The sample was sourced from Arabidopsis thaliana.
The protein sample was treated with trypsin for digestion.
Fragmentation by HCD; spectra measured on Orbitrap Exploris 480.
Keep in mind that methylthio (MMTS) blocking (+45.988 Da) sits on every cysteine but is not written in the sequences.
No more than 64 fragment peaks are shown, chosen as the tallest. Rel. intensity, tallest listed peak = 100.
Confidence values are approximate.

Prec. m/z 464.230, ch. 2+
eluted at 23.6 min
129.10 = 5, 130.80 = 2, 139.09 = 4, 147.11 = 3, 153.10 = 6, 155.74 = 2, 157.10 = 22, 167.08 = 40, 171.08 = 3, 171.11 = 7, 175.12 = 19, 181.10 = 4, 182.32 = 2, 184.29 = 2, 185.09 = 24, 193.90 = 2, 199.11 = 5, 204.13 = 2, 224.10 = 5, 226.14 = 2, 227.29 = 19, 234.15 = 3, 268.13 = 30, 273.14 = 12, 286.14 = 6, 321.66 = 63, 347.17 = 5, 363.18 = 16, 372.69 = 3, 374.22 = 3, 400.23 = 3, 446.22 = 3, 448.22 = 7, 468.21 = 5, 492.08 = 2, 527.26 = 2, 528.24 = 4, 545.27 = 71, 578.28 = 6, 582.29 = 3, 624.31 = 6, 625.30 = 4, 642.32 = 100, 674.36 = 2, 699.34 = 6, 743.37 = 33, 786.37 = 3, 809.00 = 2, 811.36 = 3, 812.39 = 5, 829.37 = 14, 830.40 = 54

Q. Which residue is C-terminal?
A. Arginine [R].

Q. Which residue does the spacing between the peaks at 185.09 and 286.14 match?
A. The gap comes to 101.05. The residue that fits is threonine (T), residue mass 101.05.

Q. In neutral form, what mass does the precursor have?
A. Subtract 1.00728 from the m/z and multiply the result by 2: 926.445 Da.

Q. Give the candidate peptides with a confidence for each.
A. PSTPPTGDR
P(correct): 99%

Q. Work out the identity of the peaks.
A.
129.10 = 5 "none", 130.80 = 2 "none", 139.09 = 4 "none", 147.11 = 3 "none", 153.10 = 6 "none", 155.74 = 2 "none", 157.10 = 22 "a2", 167.08 = 40 "b2-H2O", 171.08 = 3 "none", 171.11 = 7 "internal-TP-CO", 175.12 = 19 "y1", 181.10 = 4 "internal-TP-H2O", 182.32 = 2 "none", 184.29 = 2 "none", 185.09 = 24 "b2", 193.90 = 2 "none", 199.11 = 5 "internal-TP", 204.13 = 2 "none", 224.10 = 5 "none", 226.14 = 2 "none", 227.29 = 19 "none", 234.15 = 3 "none", 268.13 = 30 "b3-H2O", 273.14 = 12 "y5++", 286.14 = 6 "b3", 321.66 = 63 "y6++", 347.17 = 5 "y3", 363.18 = 16 "y7-H2O++", 372.69 = 3 "none", 374.22 = 3 "none", 400.23 = 3 "none", 446.22 = 3 "none", 448.22 = 7 "y4", 468.21 = 5 "internal-PPTGD", 492.08 = 2 "none", 527.26 = 2 "y5-H2O", 528.24 = 4 "y5-NH3", 545.27 = 71 "y5", 578.28 = 6 "none", 582.29 = 3 "none", 624.31 = 6 "y6-H2O", 625.30 = 4 "y6-NH3", 642.32 = 100 "y6", 674.36 = 2 "none", 699.34 = 6 "none", 743.37 = 33 "y7", 786.37 = 3 "none", 809.00 = 2 "none", 811.36 = 3 "none", 812.39 = 5 "y8-H2O", 829.37 = 14 "none", 830.40 = 54 "y8"

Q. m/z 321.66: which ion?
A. What appears at m/z 321.66 is y6++, namely the last 6 residues (PPTGDR), charge 2+.

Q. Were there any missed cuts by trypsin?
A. No.